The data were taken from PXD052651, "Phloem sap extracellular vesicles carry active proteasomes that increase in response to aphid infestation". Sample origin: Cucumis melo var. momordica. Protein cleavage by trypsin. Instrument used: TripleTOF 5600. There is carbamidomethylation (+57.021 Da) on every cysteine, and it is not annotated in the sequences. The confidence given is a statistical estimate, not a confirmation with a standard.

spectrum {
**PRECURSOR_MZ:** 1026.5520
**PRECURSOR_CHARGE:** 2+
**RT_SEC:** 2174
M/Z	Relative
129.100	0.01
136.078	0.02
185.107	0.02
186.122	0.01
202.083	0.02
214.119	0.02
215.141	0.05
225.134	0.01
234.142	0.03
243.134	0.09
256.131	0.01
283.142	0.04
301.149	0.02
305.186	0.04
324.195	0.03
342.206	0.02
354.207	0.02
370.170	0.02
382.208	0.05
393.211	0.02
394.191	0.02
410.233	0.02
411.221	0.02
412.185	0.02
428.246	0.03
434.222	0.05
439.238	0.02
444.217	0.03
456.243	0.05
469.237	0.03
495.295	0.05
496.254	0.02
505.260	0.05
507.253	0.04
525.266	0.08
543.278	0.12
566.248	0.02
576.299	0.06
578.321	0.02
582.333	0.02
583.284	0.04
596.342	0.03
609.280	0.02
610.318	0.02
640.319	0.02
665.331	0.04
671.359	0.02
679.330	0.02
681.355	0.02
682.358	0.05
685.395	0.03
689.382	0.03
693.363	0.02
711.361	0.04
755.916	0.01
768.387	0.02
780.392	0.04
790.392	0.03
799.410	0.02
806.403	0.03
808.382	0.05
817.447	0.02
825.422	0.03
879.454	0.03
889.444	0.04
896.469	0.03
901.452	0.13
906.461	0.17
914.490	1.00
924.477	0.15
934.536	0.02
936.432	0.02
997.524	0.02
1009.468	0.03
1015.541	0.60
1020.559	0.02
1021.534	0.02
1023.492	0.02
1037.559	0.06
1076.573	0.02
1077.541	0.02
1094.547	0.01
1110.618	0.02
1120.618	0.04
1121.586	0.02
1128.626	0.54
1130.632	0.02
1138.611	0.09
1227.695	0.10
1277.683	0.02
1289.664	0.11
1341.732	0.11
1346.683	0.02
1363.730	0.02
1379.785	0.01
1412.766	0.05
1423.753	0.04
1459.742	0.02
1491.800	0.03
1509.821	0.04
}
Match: ELVNSPANVLTPGALAAEASK, near certain
Mass error: -0.2 ppm
Bond coverage: 17 of 20
Protein match: Leucine aminopeptidase 1-like (E5676_scaffold546G00410, A0A5D3BBT1)
Species: Cucumis melo
Measured neutral mass: 2051.089 Da
Fragment ions: 129.100 is y1-18, 186.122 is VN-28 internal, 202.083 is NS internal, 214.119 is VN internal, 215.141 is a2, 234.142 is y2, 243.134 is b2, 256.131 is SPA internal, 283.142 is PAN internal, 301.149 is VNS internal, 305.186 is y3, 324.195 is b3-18, 342.206 is b3, 370.170 is NSPA internal, 382.208 is PANV internal, 434.222 is y4, 456.243 is b4, 495.295 is PANVL internal, 505.260 is y5, 525.266 is b5-18, 543.278 is b5, 576.299 is y6, 596.342 is PANVLT internal, 640.319 is b6, 671.359 is y14^2, 689.382 is y7, 693.363 is b7-18, 711.361 is b7, 808.382 is b8-17, 817.447 is y9, 825.422 is b8, 896.469 is y10-18, 906.461 is b9-18, 914.490 is y10, 924.477 is b9, 997.524 is y11-18, 1015.541 is y11, 1037.559 is b10, 1110.618 is y12-18, 1120.618 is b11-18, 1121.586 is b11-17, 1128.626 is y12, 1138.611 is b11, 1227.695 is y13, 1341.732 is y14, 1346.683 is b14-17, 1363.730 is b14, 1412.766 is y15, 1491.800 is y16-18, 1509.821 is y16